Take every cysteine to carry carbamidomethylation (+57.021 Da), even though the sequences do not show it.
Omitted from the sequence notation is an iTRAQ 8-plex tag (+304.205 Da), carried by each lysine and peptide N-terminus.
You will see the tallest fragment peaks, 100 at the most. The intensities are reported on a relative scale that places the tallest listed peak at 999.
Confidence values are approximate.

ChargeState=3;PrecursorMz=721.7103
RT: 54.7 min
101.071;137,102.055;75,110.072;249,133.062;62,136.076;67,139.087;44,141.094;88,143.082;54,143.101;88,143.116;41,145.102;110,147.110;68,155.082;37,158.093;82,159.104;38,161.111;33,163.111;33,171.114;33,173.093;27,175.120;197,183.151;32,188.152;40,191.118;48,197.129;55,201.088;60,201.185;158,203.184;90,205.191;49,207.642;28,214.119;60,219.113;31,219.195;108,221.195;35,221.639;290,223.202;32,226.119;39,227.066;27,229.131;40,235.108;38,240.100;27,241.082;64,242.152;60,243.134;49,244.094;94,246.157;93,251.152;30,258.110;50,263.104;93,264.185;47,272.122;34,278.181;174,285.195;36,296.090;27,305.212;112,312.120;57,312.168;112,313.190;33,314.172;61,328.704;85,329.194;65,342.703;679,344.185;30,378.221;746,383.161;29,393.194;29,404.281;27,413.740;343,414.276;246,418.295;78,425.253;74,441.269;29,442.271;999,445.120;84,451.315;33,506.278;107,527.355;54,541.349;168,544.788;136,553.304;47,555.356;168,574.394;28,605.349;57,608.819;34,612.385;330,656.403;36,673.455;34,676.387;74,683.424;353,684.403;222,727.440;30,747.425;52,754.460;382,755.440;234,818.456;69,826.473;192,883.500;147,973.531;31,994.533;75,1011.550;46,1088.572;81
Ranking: {"HIEAAFDQEAAAVLM(+15.99)AR": "99%"}
Modified residues: oxidation on M15 | Formula: C87[13C]7H151N26[15N]O29S | Backbone bonds with an ion: 16 of 16 | Neutral mass: 2162.109 Da | Residues the ladder does not order: none
Annotated peaks: imm Q (101.071), imm E (102.055), imm H (110.072), internal AA (143.082), internal AV-CO (143.116), y1-NH3 (158.093), internal AV (171.114), internal EA-CO (173.093), y1 (175.120), internal AF-CO (191.118), internal EA (201.088), internal AAA (214.119), internal AF (219.113), b1 2+ (221.639), y2-NH3 (229.131), internal FD-CO (235.108), internal QE-H2O (240.100), internal AAV (242.152), internal IE (243.134), internal DQ (244.094), y2 (246.157), internal QE (258.110), internal FD (263.104), internal EAA (272.122), b2 2+ (278.181), intact tag (305.212), internal AAAV (313.190), internal IEA (314.172), y3-CH4SO (329.194), b3 2+ (342.703), b4 2+ (378.221), y3 (393.194), b5 2+ (413.740), a1 (414.276), b1 (442.271), y4 (506.278), a2 (527.355), y5-CH4SO (541.349), b7 2+ (544.788), b2 (555.356), y5 (605.349), b8 2+ (608.819), y6-CH4SO (612.385), a3 (656.403), y6 (676.387), y7-CH4SO (683.424), b3 (684.403), a4 (727.440), y7 (747.425), y8-CH4SO (754.460), b4 (755.440), y8 (818.456), b5 (826.473), y9-CH4SO (883.500), b6 (973.531), y10-CH4SO (1011.550), b7 (1088.572)

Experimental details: Biological source: Rattus rattus. Conditions of this sample: material: INS-1E insulinoma cells; strain: INS-1E. Cleaved with trypsin. MS/MS on LTQ Orbitrap Velos, fragmentation by HCD.